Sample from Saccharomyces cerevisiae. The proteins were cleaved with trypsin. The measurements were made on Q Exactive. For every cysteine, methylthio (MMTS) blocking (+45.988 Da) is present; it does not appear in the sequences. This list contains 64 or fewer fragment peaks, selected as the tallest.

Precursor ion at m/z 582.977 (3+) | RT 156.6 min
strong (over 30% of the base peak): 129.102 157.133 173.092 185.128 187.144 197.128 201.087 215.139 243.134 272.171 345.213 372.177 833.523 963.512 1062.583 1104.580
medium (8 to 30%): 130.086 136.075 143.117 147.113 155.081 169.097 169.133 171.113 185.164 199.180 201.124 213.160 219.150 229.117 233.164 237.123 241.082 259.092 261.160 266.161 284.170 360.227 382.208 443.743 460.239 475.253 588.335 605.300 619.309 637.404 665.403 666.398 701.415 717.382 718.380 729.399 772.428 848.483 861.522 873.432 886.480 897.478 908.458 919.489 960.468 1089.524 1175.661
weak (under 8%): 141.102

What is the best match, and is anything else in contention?
AELEEIVDFLKDPTK
ID confidence: 99%

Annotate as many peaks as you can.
{"129.102": "y(1)-H2O", "130.086": "y(1)-NH3", "147.113": "y(1)", "173.092": "a(2)", "201.087": "b(2)", "345.213": "y(3)", "372.177": "internal-ELE", "460.239": "y(4)", "475.253": "internal-IVDF", "588.335": "y(5)", "701.415": "y(6)", "717.382": "y(12) 2+", "848.483": "y(7)", "963.512": "y(8)", "1062.583": "y(9)", "1175.661": "y(10)"}

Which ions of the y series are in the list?
y1, y3, y4, y5, y6, y7, y8, y9, y10 and y12.